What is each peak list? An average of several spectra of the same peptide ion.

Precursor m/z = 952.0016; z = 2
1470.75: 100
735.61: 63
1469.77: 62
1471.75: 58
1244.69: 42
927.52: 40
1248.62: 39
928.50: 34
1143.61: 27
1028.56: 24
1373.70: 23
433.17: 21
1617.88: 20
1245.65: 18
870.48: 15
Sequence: WVFPETN(+0.98)TGIIVLAEGR, 99%
PTMs: deamidation on N7; Elemental formula: C88H135N21O26
Ions assigned:
mz,ion
870.48,y8+
927.52,y9+
1028.56,y10+
1143.61,y11+
1244.69,y12+
1373.70,y13+
1470.75,y14+
735.61,y14++
1617.88,y15+
433.17,b3+
1245.65,y12+ isotope

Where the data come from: Sample species: Zea mays. Fragmentation technique: HCD. Fragment m/z values are accurate only to about 0.5.